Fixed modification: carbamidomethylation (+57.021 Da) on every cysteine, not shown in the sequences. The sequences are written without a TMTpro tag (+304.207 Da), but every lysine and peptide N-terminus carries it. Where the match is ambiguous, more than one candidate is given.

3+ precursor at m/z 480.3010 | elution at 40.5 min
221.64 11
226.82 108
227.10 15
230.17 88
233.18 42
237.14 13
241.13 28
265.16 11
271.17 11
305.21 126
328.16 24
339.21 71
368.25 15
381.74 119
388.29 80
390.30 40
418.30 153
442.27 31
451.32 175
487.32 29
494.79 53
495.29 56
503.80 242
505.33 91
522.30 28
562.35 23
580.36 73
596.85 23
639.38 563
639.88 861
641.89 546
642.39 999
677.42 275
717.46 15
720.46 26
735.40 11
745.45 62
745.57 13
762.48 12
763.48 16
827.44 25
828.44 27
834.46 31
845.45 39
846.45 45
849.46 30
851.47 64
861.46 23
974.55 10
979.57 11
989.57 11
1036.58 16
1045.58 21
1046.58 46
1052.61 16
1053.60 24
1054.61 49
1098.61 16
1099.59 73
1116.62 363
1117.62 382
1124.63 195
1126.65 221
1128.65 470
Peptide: LSTRPEK
Reliability: 99%
Formula: C51[13C]14H113N13[15N]4O18; Precursor mass error: +0.8 ppm; Bonds covered: 5 of 6; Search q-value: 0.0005; Stretches of unproven order: T3-R4
Interpreted peaks: 451.32 (y1) | 580.36 (y2) | 677.42 (y3) | 339.21 (y3²⁺) | 418.30 (b1) | 505.33 (b2) | 762.48 (b4) | 381.74 (b4²⁺) | 494.79 (b6²⁺) | 562.35 (y2-H2O) | 487.32 (b2-H2O) | 745.45 (b4-NH3) | 390.30 (a1) | 305.21 (intact tag) | 495.29 (b6²⁺ 13C)

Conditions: The peptides result from digestion with trypsin. Instrument used: Orbitrap Fusion Lumos.